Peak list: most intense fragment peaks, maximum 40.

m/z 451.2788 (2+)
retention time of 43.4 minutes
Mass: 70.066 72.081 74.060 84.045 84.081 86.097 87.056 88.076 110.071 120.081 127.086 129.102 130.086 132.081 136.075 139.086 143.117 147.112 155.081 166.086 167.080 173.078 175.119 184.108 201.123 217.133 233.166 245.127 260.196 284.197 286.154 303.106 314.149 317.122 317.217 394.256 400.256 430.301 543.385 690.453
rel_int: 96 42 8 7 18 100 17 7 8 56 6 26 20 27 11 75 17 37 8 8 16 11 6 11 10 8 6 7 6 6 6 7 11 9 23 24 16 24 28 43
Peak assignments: 147.11 y1, 260.20 y2, 317.22 y3, 430.30 y4, 543.39 y5, 690.45 y6, 394.26 y7²⁺, 129.10 y1-H2O, 130.09 y1-NH3, 87.06 a1, 184.11 a2, 217.13 int(PF-CO), 245.13 int(PF), 284.20 int(LLG), 70.07 imm P, 84.08 imm K-NH3, 86.10 imm L/I, 120.08 imm F
Leading candidate: [+57.0215]-GPFLLGIK
Est. probability: 90%
Precursor error: -0.3 ppm
Matched intensity: 63%
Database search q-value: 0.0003
Measured neutral mass: 900.543 Da
Order taken from the database: none

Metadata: Conditions of this sample: material: liver. The proteins were cleaved with trypsin. Precursor fragmentation: HCD.